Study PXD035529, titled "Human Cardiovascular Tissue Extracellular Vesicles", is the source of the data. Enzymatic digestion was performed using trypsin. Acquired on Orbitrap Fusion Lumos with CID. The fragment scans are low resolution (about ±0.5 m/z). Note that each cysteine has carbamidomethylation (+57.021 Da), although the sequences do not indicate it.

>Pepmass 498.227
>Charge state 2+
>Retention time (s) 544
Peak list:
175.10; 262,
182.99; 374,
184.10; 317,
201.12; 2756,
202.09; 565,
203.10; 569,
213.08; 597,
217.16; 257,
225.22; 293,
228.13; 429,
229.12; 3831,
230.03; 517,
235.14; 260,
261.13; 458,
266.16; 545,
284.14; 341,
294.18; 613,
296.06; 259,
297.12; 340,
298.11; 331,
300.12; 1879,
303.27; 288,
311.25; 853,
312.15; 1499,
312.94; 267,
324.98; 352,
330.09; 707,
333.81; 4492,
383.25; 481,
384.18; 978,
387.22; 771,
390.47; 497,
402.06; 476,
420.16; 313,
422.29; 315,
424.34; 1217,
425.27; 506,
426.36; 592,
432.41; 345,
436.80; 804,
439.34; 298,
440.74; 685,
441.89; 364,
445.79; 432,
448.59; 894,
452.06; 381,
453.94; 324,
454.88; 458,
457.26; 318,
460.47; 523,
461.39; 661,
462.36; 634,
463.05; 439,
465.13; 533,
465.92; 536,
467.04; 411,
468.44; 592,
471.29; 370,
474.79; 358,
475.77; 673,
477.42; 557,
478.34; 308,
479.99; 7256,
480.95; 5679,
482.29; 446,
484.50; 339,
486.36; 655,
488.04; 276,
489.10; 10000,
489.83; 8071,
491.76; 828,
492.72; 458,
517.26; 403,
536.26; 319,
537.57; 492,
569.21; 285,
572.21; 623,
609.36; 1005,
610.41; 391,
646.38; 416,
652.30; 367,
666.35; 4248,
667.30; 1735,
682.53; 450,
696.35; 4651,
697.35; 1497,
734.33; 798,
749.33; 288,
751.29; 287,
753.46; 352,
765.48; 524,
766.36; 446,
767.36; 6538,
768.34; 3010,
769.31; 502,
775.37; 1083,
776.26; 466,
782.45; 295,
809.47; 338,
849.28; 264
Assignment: DLASNAM[Dioxidation]NK, probable
PTMs: dioxidation on M7
Chemical formula: C38H66N12O17S
Matched intensity: 37%
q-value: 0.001
Protein match: Clostripain (cloSI, P09870)
Protein's organism: Hathewaya histolytica
Interpreted peaks: 201.12 is a2, 229.12 is b2, 261.13 is y2, 300.12 is b3, 384.18 is y7++, 387.22 is b4, 424.34 is y3, 489.10 is precursor-H2O++, 572.21 is b6, 609.36 is y5, 610.41 is y5 isotope, 696.35 is y6, 697.35 is y6 isotope, 749.33 is y7-H2O, 767.36 is y7, 768.34 is y7 isotope, 849.28 is b8